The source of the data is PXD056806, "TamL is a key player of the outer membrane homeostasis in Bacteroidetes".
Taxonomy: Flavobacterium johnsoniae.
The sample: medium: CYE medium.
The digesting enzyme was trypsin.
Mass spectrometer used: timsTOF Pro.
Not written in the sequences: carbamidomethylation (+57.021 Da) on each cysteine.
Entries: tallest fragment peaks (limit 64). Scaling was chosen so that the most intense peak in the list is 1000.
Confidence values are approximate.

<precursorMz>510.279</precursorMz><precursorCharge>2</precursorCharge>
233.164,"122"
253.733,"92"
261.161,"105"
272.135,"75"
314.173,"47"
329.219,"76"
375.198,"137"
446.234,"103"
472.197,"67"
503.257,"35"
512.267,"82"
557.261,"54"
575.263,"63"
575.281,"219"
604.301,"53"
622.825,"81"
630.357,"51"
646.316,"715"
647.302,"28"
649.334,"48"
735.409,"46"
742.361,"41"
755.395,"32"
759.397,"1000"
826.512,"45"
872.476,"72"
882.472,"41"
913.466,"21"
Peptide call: FLLAEAAER - 99%
Explained intensity: 72%
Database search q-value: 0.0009
Observed mass: 1018.543 Da
Stretches of unproven order: A7-R9
Identified fragments: {"759.397": "y7", "646.316": "y6", "575.281": "y5", "375.198": "y3", "233.164": "a2", "261.161": "b2", "446.234": "y4", "872.476": "y8", "557.261": "y5-H2O", "314.173": "internal LAE"}